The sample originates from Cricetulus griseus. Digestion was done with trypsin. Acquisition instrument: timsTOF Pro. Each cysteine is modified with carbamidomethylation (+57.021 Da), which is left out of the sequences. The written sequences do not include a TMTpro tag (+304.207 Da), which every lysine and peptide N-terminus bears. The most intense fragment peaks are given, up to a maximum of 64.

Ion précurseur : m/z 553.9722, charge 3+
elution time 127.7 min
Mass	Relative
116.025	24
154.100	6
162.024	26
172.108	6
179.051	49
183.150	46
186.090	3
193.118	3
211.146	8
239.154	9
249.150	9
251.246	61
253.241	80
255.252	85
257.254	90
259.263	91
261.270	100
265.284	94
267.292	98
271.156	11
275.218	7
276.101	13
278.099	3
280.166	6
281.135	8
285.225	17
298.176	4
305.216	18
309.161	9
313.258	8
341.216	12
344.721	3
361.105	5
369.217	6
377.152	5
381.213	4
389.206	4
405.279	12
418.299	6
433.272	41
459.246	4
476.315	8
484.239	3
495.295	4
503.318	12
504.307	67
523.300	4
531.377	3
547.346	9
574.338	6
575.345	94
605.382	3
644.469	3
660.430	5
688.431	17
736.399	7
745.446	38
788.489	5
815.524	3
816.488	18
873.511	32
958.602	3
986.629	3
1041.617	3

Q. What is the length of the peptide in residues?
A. 14 amino acid residues.

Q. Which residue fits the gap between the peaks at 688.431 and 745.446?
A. The difference is 57.015, which corresponds to glycine (G), residue mass 57.021.

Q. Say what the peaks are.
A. 179.05 y1 | 276.10 y2 | 280.17 PIS-H2O internal | 298.18 PIS internal | 305.22 tag ion | 377.15 y3 | 405.28 a1 | 433.27 b1 | 476.32 a2 | 504.31 b2 | 547.35 a3 | 575.35 b3 | 688.43 b4 | 745.45 b5 | 788.49 a6 | 816.49 b6 | 873.51 b7

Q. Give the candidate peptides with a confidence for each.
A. QAALGAGLPISTPC 99%

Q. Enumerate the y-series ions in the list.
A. y1, y2 and y3.

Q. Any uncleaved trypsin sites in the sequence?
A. No, none.

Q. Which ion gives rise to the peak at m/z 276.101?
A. m/z 276.101 is assigned as y2, that is, the last 2 residues (PC), charge 1+.

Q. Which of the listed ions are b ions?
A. b1, b2, b3, b4, b5, b6 and b7.